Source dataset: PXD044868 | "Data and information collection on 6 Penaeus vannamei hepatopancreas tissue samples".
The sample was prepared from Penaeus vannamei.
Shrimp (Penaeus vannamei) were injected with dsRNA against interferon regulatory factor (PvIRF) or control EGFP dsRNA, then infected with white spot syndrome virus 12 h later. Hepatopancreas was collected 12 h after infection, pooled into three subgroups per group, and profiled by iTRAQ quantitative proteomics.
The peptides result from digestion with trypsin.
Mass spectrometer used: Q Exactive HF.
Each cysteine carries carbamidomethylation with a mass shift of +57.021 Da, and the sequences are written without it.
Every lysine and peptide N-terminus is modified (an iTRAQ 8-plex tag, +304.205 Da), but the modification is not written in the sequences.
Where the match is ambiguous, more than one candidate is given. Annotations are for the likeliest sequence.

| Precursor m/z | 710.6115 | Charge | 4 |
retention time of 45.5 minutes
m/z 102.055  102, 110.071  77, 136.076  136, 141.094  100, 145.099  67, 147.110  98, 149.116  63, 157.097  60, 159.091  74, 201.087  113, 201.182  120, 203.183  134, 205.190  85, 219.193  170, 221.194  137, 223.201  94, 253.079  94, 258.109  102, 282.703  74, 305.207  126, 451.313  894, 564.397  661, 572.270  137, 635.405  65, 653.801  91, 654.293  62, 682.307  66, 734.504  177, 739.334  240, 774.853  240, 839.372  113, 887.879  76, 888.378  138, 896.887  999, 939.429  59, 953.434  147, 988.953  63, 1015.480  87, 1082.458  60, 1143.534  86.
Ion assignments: 451.313 is y1 | 564.397 is y2 | 282.703 is y2++ | 734.504 is y4 | 1015.480 is b5 | 1143.534 is b6 | 572.270 is b6++ | 653.801 is b7++ | 682.307 is b8++ | 739.334 is b9++ | 774.853 is b10++ | 839.372 is b11++ | 896.887 is b12++ | 953.434 is b13++ | 988.953 is b14++ | 887.879 is b12-H2O++ | 888.378 is b12-NH3++ | 201.087 is internal-AE | 258.109 is internal-AEG | 102.055 is immonium E | 110.071 is immonium H | 136.076 is immonium Y | 159.091 is immonium W
Rank 1: WEEEHQYGNAEDIAEGIIK, probability 0.99
Chemical formula: C112[13C]14H191N31[15N]2O41
Monoisotopic mass: 2838.4286 Da
Error: -4.1 ppm
Backbone bonds with an ion: 13 of 18
Taxon: Penaeus vannamei
Order not shown by the fragments: W1-H5, G16-I17